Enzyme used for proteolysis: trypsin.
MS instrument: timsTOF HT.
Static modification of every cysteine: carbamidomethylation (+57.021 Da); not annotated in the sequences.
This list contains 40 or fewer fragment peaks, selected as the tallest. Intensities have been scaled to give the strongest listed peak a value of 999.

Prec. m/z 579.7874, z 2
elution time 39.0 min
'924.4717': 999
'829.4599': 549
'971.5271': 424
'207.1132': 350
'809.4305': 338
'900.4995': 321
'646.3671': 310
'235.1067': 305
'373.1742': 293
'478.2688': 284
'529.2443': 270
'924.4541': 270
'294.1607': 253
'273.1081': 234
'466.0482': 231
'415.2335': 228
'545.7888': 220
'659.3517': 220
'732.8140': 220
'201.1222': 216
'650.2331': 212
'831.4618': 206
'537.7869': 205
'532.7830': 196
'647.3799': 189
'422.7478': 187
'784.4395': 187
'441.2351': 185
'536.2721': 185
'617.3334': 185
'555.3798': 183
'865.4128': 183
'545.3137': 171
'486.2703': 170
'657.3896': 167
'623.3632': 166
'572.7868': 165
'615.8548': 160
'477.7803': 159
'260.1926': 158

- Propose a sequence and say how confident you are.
  SFDYGETVLK
Confidence: 0.98
Runners-up: none found

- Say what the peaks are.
  207.1132 [a2] | 235.1067 [b2] | 260.1926 [y2] | 536.2721 [y9 2+] | 646.3671 [y6] | 809.4305 [y7] | 924.4717 [y8]

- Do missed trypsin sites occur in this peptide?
  Missed sites: 0.

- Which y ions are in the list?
  y2, y6, y7, y8 and y9.